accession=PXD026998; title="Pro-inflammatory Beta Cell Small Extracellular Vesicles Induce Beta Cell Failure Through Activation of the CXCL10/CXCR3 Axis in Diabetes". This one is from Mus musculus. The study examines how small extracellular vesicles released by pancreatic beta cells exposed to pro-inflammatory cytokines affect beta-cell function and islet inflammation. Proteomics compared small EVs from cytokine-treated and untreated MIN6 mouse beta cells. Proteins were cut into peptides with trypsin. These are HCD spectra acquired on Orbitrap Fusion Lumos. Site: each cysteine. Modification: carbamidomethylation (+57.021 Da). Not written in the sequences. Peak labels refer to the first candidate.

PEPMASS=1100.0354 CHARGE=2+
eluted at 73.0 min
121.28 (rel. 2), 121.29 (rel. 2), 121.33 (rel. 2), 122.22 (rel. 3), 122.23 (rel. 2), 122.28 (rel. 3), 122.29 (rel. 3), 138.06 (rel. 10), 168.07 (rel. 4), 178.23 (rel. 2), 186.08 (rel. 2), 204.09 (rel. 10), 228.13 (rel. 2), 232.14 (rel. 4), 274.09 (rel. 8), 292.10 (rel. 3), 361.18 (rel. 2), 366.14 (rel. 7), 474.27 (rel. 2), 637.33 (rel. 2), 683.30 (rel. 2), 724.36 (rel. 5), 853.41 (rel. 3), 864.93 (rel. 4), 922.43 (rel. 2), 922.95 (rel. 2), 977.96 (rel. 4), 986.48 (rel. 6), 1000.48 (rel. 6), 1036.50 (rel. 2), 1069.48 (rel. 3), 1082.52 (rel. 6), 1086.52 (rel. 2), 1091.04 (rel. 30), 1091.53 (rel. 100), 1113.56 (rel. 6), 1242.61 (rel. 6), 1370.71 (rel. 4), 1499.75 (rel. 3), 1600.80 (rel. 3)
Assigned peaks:
  228.13 b2
  232.14 y2
  361.18 y3
  474.27 y4
  637.33 y5
  683.30 b6-17
  724.36 y6
  853.41 y7
  864.93 y14^2
  922.43 y15^2
  977.96 y16-17^2
  986.48 y16^2
  1000.48 y8
  1069.48 b9-17
  1086.52 b9
  1091.04 precursor-18^2
  1091.53 precursor-17^2
  1113.56 y9
  1242.61 y10
  1370.71 y11
  1499.75 y12
  1600.80 y13
Interpretation: QVQDQTEKELFESYIEGR (confidence 99%)
Modified residues: none
Mass error: +3.2 ppm
Share of listed intensity explained: 74%
Source protein: Prothrombin (F2, P00735)
Protein positions: 349-366
Organism: Bos taurus
Order not shown by the fragments: Q1-V2, G17-R18